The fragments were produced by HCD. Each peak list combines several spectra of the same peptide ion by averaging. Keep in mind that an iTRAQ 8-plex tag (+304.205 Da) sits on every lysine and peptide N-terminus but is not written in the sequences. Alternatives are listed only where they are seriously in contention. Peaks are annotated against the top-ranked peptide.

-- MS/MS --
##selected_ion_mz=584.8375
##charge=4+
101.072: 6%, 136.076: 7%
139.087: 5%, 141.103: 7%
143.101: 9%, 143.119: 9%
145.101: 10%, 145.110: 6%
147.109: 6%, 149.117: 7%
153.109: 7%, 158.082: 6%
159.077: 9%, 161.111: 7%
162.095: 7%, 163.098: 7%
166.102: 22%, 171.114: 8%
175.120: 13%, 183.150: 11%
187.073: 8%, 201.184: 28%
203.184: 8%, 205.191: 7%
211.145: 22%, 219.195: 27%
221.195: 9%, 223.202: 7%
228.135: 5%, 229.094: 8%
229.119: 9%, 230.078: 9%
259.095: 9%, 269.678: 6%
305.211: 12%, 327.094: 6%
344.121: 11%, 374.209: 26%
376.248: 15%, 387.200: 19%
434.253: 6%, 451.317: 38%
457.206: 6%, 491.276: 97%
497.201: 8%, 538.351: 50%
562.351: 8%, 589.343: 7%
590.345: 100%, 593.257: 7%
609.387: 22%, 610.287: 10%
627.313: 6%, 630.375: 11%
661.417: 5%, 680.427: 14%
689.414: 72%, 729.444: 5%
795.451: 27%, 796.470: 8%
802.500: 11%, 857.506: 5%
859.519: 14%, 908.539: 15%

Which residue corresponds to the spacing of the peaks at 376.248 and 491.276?
The gap is 115.028, which matches aspartate (D), residue mass 115.027.

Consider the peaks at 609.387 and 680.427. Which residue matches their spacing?
A difference of 71.040 is observed; it matches alanine (A), residue mass 71.037.

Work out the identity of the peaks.
451.317: y1
538.351: y2
269.678: y2++
609.387: y3
680.427: y4
795.451: y5
908.539: y6
376.248: b1
491.276: b2
590.345: b3
689.414: b4
802.500: b5
859.519: b6
562.351: a3
661.417: a4
143.119: internal LG-CO
159.077: internal AS
171.114: internal LG
187.073: internal DA
228.135: internal NL
229.094: internal NN
229.119: internal LD
230.078: internal DN
344.121: internal DNN
457.206: internal LDNN
305.211: whole tag

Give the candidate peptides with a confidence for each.
ADVVLGLDNNLLDAASK
Chance of being right: 0.99

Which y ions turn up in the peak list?
y1, y2, y3, y4, y5 and y6.

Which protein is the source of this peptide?
Thiamine-binding periplasmic protein (thiB, P31550), residues 76 to 92.

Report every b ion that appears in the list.
b1, b2, b3, b4, b5 and b6.

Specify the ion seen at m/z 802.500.
m/z 802.500 represents b5, namely the first 5 residues (ADVVL), charge 1+.